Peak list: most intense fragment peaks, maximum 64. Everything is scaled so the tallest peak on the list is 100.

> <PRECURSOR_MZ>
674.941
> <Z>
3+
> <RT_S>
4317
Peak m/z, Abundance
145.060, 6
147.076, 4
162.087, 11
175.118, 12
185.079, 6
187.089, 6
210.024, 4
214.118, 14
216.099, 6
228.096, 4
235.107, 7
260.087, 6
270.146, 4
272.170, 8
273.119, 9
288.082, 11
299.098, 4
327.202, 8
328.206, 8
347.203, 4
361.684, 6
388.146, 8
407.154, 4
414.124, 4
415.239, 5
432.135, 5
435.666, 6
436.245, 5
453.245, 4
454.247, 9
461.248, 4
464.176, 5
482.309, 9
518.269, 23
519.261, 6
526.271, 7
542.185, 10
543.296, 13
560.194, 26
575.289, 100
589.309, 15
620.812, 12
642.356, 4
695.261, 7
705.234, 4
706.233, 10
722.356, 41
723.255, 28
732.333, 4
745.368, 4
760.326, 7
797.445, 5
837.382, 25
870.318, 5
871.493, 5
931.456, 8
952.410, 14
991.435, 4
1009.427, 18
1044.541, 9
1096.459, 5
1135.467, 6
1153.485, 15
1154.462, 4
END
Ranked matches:
#1 [+57.0215]-SQDGDYFGSGDDFGGNTAR: 0.80
#2 something unlisted: 0.20
Neutral mass: 2021.801 Da
Assigned peaks:
ion	m/z
b1+	145.06
y1+	175.12
int NT	216.10
int SGD	260.09
b2+	273.12
int DGD	288.08
y3+	347.20
y7++	361.68
b3+	388.15
y4+	461.25
y5+	518.27
b5-H2O+	542.19
b5+	560.19
y6+	575.29
a6+	695.26
b6-NH3+	706.23
y7+	722.36
b6+	723.26
y8+	837.38
b7+	870.32
y9+	952.41
y10+	1009.43
y11+	1096.46
y12-H2O+	1135.47
y12+	1153.49

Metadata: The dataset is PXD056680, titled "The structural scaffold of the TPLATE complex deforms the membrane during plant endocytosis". The origin of the sample is Arabidopsis thaliana. Protease used: trypsin.